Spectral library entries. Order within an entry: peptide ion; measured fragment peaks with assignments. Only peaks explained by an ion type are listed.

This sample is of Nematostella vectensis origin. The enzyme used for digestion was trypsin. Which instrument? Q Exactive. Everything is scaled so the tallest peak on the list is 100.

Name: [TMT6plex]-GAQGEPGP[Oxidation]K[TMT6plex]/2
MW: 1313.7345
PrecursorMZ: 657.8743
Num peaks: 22
101.07 5 Imm-Q
230.17 61 intact tag
259.20 4 a1
287.19 14 b1
358.23 16 b2
458.29 7 a3
486.29 17 b3
489.32 22 y2
543.31 15 b4
546.34 9 y3
625.39 6 y4-18
643.40 100 y4
644.35 31 a5
672.35 76 b5
754.43 4 y5-18
769.40 5 b6
772.44 4 y5
826.42 14 b7
829.46 10 y6
940.49 3 y7-17
957.51 4 y7
1028.55 4 y8
Match confidence: probable, 90%

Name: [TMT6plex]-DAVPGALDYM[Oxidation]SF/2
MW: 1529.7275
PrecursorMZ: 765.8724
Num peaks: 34
120.08 5 Imm-F
136.08 57 Imm-Y
155.08 3 internal-PG
166.09 7 y1
207.08 5 internal-M[Oxidation]S-28
226.12 12 internal-PGA
229.12 6 internal-LD
230.17 6 intact tag
235.07 11 internal-M[Oxidation]S
235.11 5 y2-18
251.10 4 internal-DY-28
253.12 6 y2
279.10 3 internal-DY
311.10 7 internal-YM[Oxidation]
336.15 2 y3-64
339.20 3 internal-PGAL
345.19 11 b1
382.14 8 y3-18
388.24 8 a2
392.18 3 internal-LDY
400.15 4 y3
416.23 50 b2
426.13 5 internal-DYM[Oxidation]
454.23 32 internal-PGALD
487.31 21 a3
499.22 2 y4-64
515.30 100 b3
669.37 15 b5
712.41 5 a6
740.41 34 b6
853.49 8 b7
952.44 2 y9-64
968.52 41 b8
1131.59 3 b9
Match confidence: confident, 99%

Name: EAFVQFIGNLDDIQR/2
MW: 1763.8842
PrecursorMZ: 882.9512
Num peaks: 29
101.07 20 Imm-Q
102.06 9 a1
112.09 6 Imm-R-17
120.08 100 Imm-F
171.11 7 internal-IG
173.09 15 a2
175.12 43 y1
183.08 15 b2-18
201.09 65 b2
219.15 24 internal-FV-28
228.13 20 internal-VQ
247.14 9 internal-FV
276.13 6 internal-QF
286.15 11 y2-17
303.18 10 y2
330.14 13 b3-18
348.15 39 b3
375.20 12 internal-FVQ
416.26 40 y3
429.21 11 b4-18
447.22 8 b4
531.29 28 y4
646.31 7 y5
873.44 11 y7
930.46 74 y8
1043.54 36 y9
1190.61 47 y10
1301.64 19 y11-17
1318.68 30 y11
Match confidence: confident, 99%